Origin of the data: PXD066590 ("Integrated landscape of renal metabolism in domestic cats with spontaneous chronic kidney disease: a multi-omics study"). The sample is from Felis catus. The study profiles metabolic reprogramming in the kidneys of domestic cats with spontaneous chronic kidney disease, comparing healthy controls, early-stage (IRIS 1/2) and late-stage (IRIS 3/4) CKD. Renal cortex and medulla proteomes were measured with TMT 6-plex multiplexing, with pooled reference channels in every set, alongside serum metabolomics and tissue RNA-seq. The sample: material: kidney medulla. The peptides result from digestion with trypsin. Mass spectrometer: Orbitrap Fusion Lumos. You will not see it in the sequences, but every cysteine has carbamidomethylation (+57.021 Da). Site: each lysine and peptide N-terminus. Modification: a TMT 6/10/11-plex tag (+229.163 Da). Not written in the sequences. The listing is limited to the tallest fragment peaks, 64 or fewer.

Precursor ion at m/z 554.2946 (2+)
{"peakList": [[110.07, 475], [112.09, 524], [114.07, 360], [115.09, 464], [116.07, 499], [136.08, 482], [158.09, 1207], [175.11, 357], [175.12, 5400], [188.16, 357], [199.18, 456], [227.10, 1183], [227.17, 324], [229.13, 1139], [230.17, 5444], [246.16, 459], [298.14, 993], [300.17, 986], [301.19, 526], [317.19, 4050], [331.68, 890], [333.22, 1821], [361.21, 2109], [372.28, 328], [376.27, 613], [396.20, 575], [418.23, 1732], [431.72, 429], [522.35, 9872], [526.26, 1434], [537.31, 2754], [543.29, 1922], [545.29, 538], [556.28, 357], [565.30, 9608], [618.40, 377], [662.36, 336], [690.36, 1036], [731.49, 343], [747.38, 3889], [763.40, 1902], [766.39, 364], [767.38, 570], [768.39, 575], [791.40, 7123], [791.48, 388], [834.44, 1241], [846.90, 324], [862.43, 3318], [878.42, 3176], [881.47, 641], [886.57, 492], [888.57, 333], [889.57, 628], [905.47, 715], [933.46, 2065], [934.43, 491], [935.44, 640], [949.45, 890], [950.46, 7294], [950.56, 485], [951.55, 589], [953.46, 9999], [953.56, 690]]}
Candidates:
1. MGFPEAAR [0.99]
PTMs: only the fixed ones
Monoisotopic mass: 1106.5746 Da
Mass error: +0.1 ppm
Share of listed intensity explained: 58%
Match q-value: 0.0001
Taxon: Felis catus
Neutral mass: 1106.575 Da
Interpreted peaks: 175.12 is y1, 246.16 is y2, 317.19 is y3, 543.29 is y5, 690.36 is y6, 747.38 is y7, 361.21 is b1, 418.23 is b2, 565.30 is b3, 662.36 is b4, 791.40 is b5, 862.43 is b6, 933.46 is b7, 158.09 is y1-NH3, 229.13 is y2-NH3, 300.17 is y3-NH3, 526.26 is y5-NH3, 333.22 is a1, 537.31 is a3, 763.40 is a5, 834.44 is a6, 905.47 is a7, 545.29 is precursor-H2O++, 227.10 is int. PE, 298.14 is int. PEA, 112.09 is imm. R-NH3, 230.17 is tag ion